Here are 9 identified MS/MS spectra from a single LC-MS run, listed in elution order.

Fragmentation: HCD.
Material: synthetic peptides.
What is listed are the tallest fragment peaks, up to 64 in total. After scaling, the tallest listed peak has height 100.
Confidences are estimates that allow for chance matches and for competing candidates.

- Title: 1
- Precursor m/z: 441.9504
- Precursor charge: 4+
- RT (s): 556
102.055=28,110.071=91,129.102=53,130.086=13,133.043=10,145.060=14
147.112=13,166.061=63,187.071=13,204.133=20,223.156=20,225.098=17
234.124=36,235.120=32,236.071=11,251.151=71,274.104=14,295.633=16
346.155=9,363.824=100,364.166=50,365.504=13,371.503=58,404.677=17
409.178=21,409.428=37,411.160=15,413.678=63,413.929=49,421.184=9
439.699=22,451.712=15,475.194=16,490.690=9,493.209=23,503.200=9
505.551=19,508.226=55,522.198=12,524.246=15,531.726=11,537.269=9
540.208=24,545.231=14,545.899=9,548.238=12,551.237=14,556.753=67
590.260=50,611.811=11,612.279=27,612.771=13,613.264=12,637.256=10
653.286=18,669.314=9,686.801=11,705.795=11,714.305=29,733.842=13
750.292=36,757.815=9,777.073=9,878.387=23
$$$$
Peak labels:
| m/z | ion |
|---|---|
| 102.055 | immonium E |
| 110.071 | immonium H |
| 129.102 | y1-H2O |
| 130.086 | y1-NH3 |
| 133.043 | immonium C(cam) |
| 145.060 | internal SG |
| 147.112 | y1 |
| 187.071 | internal GE |
| 204.133 | y2 |
| 223.156 | a2 |
| 225.098 | internal HS |
| 235.120 | internal PH |
| 251.151 | b2 |
| 274.104 | internal SGE |
| 295.633 | y5^2 |
| 346.155 | y3-H2O |
| 364.166 | y3 |
| 371.503 | y9^3 |
| 411.160 | internal HSGE |
| 413.678 | y14^4 |
| 413.929 | y14^4 13C |
| 439.699 | y7^2 |
| 475.194 | y4-H2O |
| 493.209 | y4 |
| 505.551 | y13^3 |
| 508.226 | y8^2 |
| 524.246 | b5 |
| 548.238 | y9-NH3^2 |
| 551.237 | y14^3 |
| 556.753 | y9^2 |
| 590.260 | y5 |
| 653.286 | b6 |
| 705.795 | y12-NH3^2 |
| 714.305 | y12^2 |
| 750.292 | y6 |
| 757.815 | y13^2 |
| 878.387 | y7 |
Putative peptide: IHSGEEPHKC[+57.0215]PEC[+57.0215]GK
How sure: almost certain
Modified residues: carbamidomethylation on C10 and carbamidomethylation on C13
Theoretical neutral mass: 1763.7719 Da
Order not shown by the fragments: G4-E5

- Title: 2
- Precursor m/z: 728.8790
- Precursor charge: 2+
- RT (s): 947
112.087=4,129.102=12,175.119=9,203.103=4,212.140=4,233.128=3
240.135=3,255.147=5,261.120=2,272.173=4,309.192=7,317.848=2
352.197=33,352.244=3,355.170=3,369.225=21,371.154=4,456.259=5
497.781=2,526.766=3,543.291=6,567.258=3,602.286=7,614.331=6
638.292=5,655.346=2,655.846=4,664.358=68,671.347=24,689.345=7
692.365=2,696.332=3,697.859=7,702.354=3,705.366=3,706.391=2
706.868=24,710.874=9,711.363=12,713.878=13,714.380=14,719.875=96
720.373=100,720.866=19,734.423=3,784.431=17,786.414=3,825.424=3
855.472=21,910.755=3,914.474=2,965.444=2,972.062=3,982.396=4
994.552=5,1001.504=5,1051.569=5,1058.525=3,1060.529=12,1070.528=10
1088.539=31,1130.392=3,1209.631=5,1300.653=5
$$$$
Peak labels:
| m/z | ion |
|---|---|
| 112.087 | immonium R-NH3 |
| 175.119 | y1 |
| 203.103 | a2 |
| 255.147 | y2-NH3 |
| 272.173 | y2 |
| 352.197 | y3-NH3 |
| 369.225 | y3 |
| 371.154 | b4-H2O |
| 456.259 | y4 |
| 497.781 | y10-NH3^2 |
| 543.291 | y5 |
| 602.286 | b6 |
| 614.331 | y6 |
| 655.346 | y14-H2O^2 |
| 655.846 | y14-NH3^2 |
| 664.358 | y14^2 |
| 671.347 | y7 |
| 719.875 | p-H2O^2 |
| 720.373 | p-NH3^2 |
| 784.431 | y8 |
| 786.414 | b8 |
| 825.424 | b9-H2O |
| 855.472 | y9 |
| 914.474 | b10 |
| 994.552 | y10-NH3 |
| 1001.504 | b11 |
| 1051.569 | y11-NH3 |
| 1070.528 | b12-H2O |
| 1088.539 | b12 |
| 1209.631 | y13-NH3 |
Putative peptide: ETGTGRALGASSPPR
How sure: almost certain
Modified residues: none
Theoretical neutral mass: 1455.7430 Da
Order not shown by the fragments: T2-R6

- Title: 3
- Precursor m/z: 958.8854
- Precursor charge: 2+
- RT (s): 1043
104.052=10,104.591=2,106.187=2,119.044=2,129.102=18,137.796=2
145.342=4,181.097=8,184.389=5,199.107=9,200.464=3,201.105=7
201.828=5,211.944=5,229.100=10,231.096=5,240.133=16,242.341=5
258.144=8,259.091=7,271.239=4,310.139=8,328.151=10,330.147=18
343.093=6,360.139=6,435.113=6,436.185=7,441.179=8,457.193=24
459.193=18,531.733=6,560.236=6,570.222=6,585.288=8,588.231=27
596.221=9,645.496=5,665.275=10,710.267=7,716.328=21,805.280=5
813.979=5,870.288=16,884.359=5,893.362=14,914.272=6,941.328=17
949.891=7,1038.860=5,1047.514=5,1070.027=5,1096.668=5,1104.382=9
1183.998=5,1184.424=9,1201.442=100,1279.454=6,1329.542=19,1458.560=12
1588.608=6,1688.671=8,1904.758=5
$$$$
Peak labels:
| m/z | ion |
|---|---|
| 104.052 | immonium M |
| 129.102 | y1-H2O |
| 181.097 | internal PT-H2O |
| 199.107 | internal PT |
| 201.105 | a2 |
| 229.100 | b2 |
| 231.096 | internal TE |
| 258.144 | y2-H2O |
| 259.091 | internal EE |
| 310.139 | internal PTE-H2O |
| 328.151 | internal PTE |
| 330.147 | b3 |
| 360.139 | internal TEE |
| 435.113 | internal C[+57.0215]NC[+57.0215] |
| 436.185 | y3 |
| 441.179 | b4-H2O |
| 457.193 | internal PTEE |
| 459.193 | b4 |
| 560.236 | a5 |
| 570.222 | b5-H2O |
| 585.288 | internal PTEEK |
| 588.231 | b5 |
| 596.221 | y4 |
| 665.275 | y10^2 |
| 710.267 | y5 |
| 716.328 | b6 |
| 870.288 | y6 |
| 884.359 | y14-H2O^2 |
| 893.362 | y14^2 |
| 941.328 | y7 |
| 949.891 | p-H2O^2 |
| 1104.382 | y8 |
| 1184.424 | y9-NH3 |
| 1201.442 | y9 |
| 1329.542 | y10 |
| 1458.560 | y11 |
| 1688.671 | y13 |
Putative peptide: MPTEEKPYAC[+57.0215]NC[+57.0215]C[+57.0215]EK
How sure: almost certain
Modified residues: carbamidomethylation on C10, carbamidomethylation on C12 and carbamidomethylation on C13
Theoretical neutral mass: 1915.7573 Da
Order not shown by the fragments: C13-K15

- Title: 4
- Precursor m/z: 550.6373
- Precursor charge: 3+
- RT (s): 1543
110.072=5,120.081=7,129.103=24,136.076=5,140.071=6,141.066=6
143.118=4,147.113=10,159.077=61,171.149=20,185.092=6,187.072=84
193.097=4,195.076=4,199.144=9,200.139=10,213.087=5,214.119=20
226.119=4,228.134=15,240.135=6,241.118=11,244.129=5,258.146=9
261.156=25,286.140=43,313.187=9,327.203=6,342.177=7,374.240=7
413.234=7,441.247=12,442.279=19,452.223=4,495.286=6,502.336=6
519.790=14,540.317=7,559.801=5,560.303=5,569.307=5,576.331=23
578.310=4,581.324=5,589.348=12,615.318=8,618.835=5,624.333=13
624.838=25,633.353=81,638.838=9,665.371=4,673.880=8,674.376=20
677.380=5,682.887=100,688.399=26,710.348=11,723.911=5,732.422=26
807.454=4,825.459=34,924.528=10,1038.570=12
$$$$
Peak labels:
| m/z | ion |
|---|---|
| 110.072 | immonium H |
| 129.103 | y1-H2O |
| 147.113 | y1 |
| 159.077 | a2 |
| 171.149 | internal VV-CO |
| 187.072 | b2 |
| 199.144 | internal VV |
| 200.139 | internal NL-CO |
| 214.119 | internal VN |
| 228.134 | internal NL |
| 244.129 | y2-NH3 |
| 258.146 | a3 |
| 261.156 | y2 |
| 286.140 | b3 |
| 313.187 | internal VVN |
| 327.203 | internal VNL |
| 342.177 | internal NLN |
| 374.240 | y3 |
| 413.234 | y7^2 |
| 441.247 | internal VNLN |
| 452.223 | internal HGEK |
| 502.336 | y4 |
| 519.790 | y9^2 |
| 576.331 | y10^2 |
| 624.838 | y11-NH3^2 |
| 633.353 | y11^2 |
| 638.838 | b12^2 |
| 673.880 | y12-H2O^2 |
| 674.376 | y12-NH3^2 |
| 682.887 | y12^2 |
| 688.399 | y6 |
| 723.911 | y13-NH3^2 |
| 732.422 | y13^2 |
| 807.454 | y7-H2O |
| 825.459 | p^2 |
| 924.528 | y8 |
| 1038.570 | y9 |
Putative peptide: DAVVNLNVHGEKINK
How sure: almost certain
Modified residues: none
Theoretical neutral mass: 1648.8897 Da
Order not shown by the fragments: D1-A2, G10-E11

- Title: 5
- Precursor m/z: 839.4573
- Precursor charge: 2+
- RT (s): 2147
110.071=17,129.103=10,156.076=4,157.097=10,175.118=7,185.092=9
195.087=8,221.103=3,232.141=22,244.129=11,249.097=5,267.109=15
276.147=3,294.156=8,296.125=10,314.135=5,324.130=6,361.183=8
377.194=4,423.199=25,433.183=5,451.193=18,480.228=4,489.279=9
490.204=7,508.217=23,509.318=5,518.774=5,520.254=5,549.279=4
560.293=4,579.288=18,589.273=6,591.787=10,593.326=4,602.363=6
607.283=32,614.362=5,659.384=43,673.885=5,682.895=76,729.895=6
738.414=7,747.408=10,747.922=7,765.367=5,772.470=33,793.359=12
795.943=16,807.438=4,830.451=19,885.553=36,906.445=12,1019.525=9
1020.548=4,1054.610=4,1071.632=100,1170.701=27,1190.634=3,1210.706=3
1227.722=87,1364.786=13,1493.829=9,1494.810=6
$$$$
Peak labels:
| m/z | ion |
|---|---|
| 110.071 | immonium H |
| 157.097 | a2 |
| 175.118 | y1 |
| 185.092 | b2 |
| 195.087 | internal HG |
| 232.141 | y2 |
| 249.097 | internal EH-H2O |
| 267.109 | internal EH |
| 294.156 | internal HGV |
| 296.125 | b3-H2O |
| 314.135 | b3 |
| 324.130 | internal EHG |
| 361.183 | y3 |
| 423.199 | a4 |
| 433.183 | b4-H2O |
| 451.193 | b4 |
| 489.279 | y4 |
| 490.204 | b5-H2O |
| 508.217 | b5 |
| 520.254 | internal PEHGV |
| 579.288 | a6 |
| 589.273 | b6-H2O |
| 602.363 | y5 |
| 607.283 | b6 |
| 614.362 | y11^2 |
| 659.384 | y6 |
| 673.885 | y12-H2O^2 |
| 682.895 | y12^2 |
| 738.414 | y13-H2O^2 |
| 747.408 | y13^2 |
| 765.367 | a7 |
| 772.470 | y7 |
| 793.359 | b7 |
| 795.943 | y14^2 |
| 830.451 | p-H2O^2 |
| 885.553 | y8 |
| 906.445 | b8 |
| 1019.525 | b9 |
| 1054.610 | y9-NH3 |
| 1071.632 | y9 |
| 1170.701 | y10 |
| 1210.706 | y11-NH3 |
| 1227.722 | y11 |
| 1364.786 | y12 |
| 1493.829 | y13 |
Putative peptide: SPEHGVWLIGLKEGR
How sure: almost certain
Modified residues: none
Theoretical neutral mass: 1676.8998 Da
Order not shown by the fragments: none

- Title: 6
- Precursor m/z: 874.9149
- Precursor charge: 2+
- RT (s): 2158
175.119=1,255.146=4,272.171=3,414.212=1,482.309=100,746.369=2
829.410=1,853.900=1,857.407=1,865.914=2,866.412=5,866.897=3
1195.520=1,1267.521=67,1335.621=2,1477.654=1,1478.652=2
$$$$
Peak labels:
| m/z | ion |
|---|---|
| 175.119 | y1 |
| 255.146 | y2-NH3 |
| 272.171 | y2 |
| 414.212 | b4 |
| 482.309 | y4 |
| 746.369 | y12^2 |
| 865.914 | p-H2O^2 |
| 866.412 | p-NH3^2 |
| 1267.521 | b11 |
| 1335.621 | y11 |
| 1477.654 | b13 |
| 1478.652 | b13 13C |
Putative peptide: GAERSFC[+57.0215]C[+57.0215]ALDPLPR
How sure: highly likely
Modified residues: carbamidomethylation on C7 and carbamidomethylation on C8
Theoretical neutral mass: 1747.8134 Da
Order not shown by the fragments: G1-E3, S5-D11, P12-L13

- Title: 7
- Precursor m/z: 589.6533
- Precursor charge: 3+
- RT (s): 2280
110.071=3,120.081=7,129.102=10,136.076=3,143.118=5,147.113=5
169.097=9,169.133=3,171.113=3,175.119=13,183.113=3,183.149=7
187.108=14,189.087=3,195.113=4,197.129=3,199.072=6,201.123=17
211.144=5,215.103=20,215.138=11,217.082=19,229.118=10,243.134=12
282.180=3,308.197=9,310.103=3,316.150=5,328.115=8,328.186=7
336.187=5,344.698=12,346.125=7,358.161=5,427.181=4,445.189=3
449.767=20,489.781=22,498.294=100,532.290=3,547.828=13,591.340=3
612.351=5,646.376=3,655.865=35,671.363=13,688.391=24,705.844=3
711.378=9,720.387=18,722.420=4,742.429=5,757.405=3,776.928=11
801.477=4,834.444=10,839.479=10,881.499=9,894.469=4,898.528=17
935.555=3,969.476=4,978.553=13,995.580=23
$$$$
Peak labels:
| m/z | ion |
|---|---|
| 136.076 | immonium Y |
| 169.133 | internal VP-CO |
| 175.119 | y1 |
| 183.149 | internal PL-CO |
| 187.108 | a2 |
| 189.087 | internal ES-CO |
| 195.113 | internal PP |
| 197.129 | internal VP |
| 199.072 | internal ES-H2O |
| 201.123 | internal DL-CO |
| 211.144 | internal PL |
| 215.103 | b2 |
| 215.138 | internal LE-CO |
| 217.082 | internal ES |
| 229.118 | internal DL |
| 243.134 | internal LE |
| 308.197 | internal PPL |
| 316.150 | internal SEV |
| 328.115 | internal ESE-H2O |
| 328.186 | b3 |
| 336.187 | y5-NH3^2 |
| 344.698 | y5^2 |
| 346.125 | internal ESE |
| 358.161 | internal DLE |
| 449.767 | y7^2 |
| 489.781 | y8-NH3^2 |
| 498.294 | y8^2 |
| 547.828 | y9^2 |
| 591.340 | y4 |
| 612.351 | y10^2 |
| 655.865 | y11^2 |
| 671.363 | y5-NH3 |
| 688.391 | y5 |
| 711.378 | y12-H2O^2 |
| 720.387 | y12^2 |
| 776.928 | y13^2 |
| 801.477 | y6 |
| 834.444 | y14^2 |
| 881.499 | y7-NH3 |
| 898.528 | y7 |
| 978.553 | y8-NH3 |
| 995.580 | y8 |
Putative peptide: VDLESEVPPLPPRYR
How sure: almost certain
Modified residues: none
Theoretical neutral mass: 1765.9363 Da
Order not shown by the fragments: P12-Y14

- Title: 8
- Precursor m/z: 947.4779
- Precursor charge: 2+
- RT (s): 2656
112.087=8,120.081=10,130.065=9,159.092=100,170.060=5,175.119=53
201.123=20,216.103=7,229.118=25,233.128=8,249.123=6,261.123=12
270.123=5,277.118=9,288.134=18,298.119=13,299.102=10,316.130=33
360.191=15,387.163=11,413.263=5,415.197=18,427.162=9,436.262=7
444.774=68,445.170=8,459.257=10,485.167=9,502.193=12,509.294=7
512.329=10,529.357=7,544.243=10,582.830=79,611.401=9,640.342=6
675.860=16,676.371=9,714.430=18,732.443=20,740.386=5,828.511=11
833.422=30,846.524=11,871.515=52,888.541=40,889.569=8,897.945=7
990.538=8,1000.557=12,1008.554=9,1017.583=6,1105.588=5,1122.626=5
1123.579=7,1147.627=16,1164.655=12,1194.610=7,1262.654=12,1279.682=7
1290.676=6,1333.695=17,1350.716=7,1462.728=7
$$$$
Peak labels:
| m/z | ion |
|---|---|
| 112.087 | immonium R-NH3 |
| 120.081 | immonium F |
| 159.092 | immonium W |
| 175.119 | y1 |
| 201.123 | a2 |
| 229.118 | b2 |
| 233.128 | internal PY-CO |
| 249.123 | internal FE-CO |
| 261.123 | internal PY |
| 277.118 | internal FE |
| 288.134 | internal EW-CO |
| 298.119 | internal EW-H2O |
| 316.130 | internal EW |
| 360.191 | internal PYV |
| 387.163 | internal WEA |
| 413.263 | y3-NH3 |
| 415.197 | b3 |
| 427.162 | internal EWE-H2O |
| 436.262 | y7-NH3^2 |
| 444.774 | y7^2 |
| 445.170 | internal EWE |
| 459.257 | internal PYVV |
| 502.193 | internal WEAD |
| 509.294 | y8^2 |
| 512.329 | y4-NH3 |
| 529.357 | y4 |
| 544.243 | b4 |
| 582.830 | y9^2 |
| 611.401 | y5-NH3 |
| 640.342 | y10^2 |
| 675.860 | y11^2 |
| 714.430 | internal PYVVVR |
| 740.386 | y12^2 |
| 833.422 | y13^2 |
| 871.515 | y7-NH3 |
| 888.541 | y7 |
| 897.945 | y14^2 |
| 1000.557 | y8-NH3 |
| 1017.583 | y8 |
| 1147.627 | y9-NH3 |
| 1164.655 | y9 |
| 1262.654 | y10-NH3 |
| 1279.682 | y10 |
| 1333.695 | y11-NH3 |
| 1350.716 | y11 |
| 1462.728 | y12-NH3 |
Putative peptide: VEWEADFEPYVVVRR
How sure: almost certain
Modified residues: none
Theoretical neutral mass: 1892.9421 Da
Order not shown by the fragments: P9-V11, V12-R14

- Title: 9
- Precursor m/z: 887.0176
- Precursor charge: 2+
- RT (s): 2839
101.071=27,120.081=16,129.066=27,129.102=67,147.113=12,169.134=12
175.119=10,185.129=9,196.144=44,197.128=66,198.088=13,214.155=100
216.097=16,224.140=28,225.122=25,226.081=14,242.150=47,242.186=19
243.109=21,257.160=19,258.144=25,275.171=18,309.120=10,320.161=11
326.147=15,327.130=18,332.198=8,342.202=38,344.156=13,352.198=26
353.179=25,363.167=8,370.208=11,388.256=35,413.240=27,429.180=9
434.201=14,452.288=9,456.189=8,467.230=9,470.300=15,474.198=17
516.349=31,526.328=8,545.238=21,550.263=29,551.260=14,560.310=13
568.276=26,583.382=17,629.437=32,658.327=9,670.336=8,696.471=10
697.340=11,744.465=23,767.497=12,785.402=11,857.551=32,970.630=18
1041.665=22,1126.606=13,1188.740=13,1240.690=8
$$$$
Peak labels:
| m/z | ion |
|---|---|
| 101.071 | a1 |
| 120.081 | immonium F |
| 129.102 | y1-H2O |
| 147.113 | y1 |
| 185.129 | internal AI |
| 198.088 | internal NT-H2O |
| 214.155 | a2 |
| 216.097 | internal NT |
| 224.140 | b2-H2O |
| 225.122 | b2-NH3 |
| 242.150 | b2 |
| 242.186 | internal LK |
| 243.109 | internal QN |
| 257.160 | y2-H2O |
| 258.144 | y2-NH3 |
| 275.171 | y2 |
| 320.161 | internal TFA |
| 326.147 | internal QNT-H2O |
| 332.198 | internal FAI |
| 342.202 | internal ILD |
| 344.156 | internal QNT |
| 352.198 | b3-H2O |
| 353.179 | b3-NH3 |
| 363.167 | internal NTF |
| 370.208 | b3 |
| 388.256 | y3 |
| 413.240 | internal AILD |
| 434.201 | internal NTFA |
| 467.230 | b4-NH3 |
| 470.300 | internal LDLK |
| 516.349 | y4 |
| 568.276 | b5-NH3 |
| 629.437 | y5 |
| 744.465 | y6 |
| 785.402 | b7-H2O |
| 857.551 | y7 |
| 970.630 | y8 |
| 1041.665 | y9 |
| 1188.740 | y10 |
Putative peptide: QIQNTFAILDLKLQK
How sure: almost certain
Modified residues: none
Theoretical neutral mass: 1772.0196 Da
Order not shown by the fragments: Q1-I2, N4-T5